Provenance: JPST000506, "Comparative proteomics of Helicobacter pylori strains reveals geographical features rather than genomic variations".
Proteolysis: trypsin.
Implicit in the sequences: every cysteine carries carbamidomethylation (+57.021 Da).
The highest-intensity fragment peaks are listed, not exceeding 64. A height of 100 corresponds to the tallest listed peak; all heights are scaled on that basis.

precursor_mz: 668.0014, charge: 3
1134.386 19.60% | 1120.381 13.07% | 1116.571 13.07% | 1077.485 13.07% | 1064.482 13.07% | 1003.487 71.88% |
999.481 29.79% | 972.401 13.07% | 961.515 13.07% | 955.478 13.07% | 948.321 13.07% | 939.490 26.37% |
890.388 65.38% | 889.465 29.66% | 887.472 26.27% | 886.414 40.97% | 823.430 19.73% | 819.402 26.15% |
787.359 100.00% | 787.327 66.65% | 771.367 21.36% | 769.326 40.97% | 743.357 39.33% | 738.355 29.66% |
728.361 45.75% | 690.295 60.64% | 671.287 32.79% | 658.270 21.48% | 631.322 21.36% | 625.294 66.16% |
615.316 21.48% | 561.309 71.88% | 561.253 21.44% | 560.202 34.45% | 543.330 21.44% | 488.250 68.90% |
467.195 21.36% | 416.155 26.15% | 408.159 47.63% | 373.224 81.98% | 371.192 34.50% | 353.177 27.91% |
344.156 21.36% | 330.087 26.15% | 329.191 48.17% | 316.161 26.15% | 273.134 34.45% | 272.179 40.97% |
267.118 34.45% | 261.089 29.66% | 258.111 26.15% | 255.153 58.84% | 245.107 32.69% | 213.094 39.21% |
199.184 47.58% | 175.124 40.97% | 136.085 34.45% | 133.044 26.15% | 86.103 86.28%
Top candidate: M[Oxidation]KPLSDMALIVPSDDTPR
ID confidence: 50%
Next best: MKPLSDM[Oxidation]ALIVPSDDTPR (confidence 50%)
Protein: Phosphoheptose isomerase (gmhA, O25528) | Position in protein: 151-168
Marked peaks (top candidate): y1 = 175.124, y2 = 272.179, y3 = 373.224, y4 = 488.250, y6 = 690.295, y7 = 787.359, y8 = 886.414, y9 = 999.481, b7 = 819.402, b8 = 890.388, b9 = 1003.487, b10 = 1116.571, y2-NH3 = 255.153, y7-H2O = 769.326, b6-NH3 = 671.287, b9-CH4SO = 939.490